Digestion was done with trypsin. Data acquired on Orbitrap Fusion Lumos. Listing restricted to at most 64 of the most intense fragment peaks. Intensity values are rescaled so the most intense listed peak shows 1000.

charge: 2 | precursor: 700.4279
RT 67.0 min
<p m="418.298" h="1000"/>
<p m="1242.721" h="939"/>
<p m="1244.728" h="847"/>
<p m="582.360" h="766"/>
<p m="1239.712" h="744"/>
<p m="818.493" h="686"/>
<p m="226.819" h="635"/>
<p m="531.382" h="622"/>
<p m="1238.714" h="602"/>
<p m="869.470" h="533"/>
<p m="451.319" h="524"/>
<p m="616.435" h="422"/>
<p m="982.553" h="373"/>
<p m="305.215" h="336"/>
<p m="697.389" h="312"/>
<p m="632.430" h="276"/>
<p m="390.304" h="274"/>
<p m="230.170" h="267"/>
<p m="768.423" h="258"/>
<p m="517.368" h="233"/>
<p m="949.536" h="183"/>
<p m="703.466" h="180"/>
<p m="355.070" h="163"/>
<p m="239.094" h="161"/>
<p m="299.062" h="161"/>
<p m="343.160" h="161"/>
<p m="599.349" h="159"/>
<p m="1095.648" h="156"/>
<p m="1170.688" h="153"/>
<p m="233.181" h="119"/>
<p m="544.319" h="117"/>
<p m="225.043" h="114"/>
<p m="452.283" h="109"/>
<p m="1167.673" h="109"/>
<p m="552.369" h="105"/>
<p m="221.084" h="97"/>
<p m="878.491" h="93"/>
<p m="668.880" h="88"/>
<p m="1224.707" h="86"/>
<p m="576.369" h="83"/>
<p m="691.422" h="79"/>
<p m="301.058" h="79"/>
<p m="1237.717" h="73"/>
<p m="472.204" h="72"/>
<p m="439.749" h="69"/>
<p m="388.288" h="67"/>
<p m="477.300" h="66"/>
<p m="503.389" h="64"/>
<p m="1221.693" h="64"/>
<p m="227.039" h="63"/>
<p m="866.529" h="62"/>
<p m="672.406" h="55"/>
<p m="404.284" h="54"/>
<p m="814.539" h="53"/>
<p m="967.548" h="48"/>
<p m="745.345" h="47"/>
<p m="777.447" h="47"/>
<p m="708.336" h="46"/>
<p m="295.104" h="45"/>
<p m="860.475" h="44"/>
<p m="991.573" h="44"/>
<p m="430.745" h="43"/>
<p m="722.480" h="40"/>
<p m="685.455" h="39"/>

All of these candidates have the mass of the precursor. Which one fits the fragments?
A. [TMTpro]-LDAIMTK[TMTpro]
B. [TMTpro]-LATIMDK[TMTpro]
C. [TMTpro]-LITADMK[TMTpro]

Selected: C, [TMTpro]-LITADMK[TMTpro].

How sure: 0.99
What each peak is: 418.298 -> b1; 582.360 -> y2; 818.493 -> b5; 531.382 -> b2; 869.470 -> y5; 451.319 -> y1; 982.553 -> y6; 305.215 -> intact tag; 697.389 -> y3; 632.430 -> b3; 390.304 -> a1; 768.423 -> y4; 949.536 -> b6; 703.466 -> b4; 691.422 -> precursor-H2O++; 503.389 -> a2; 685.455 -> b4-H2O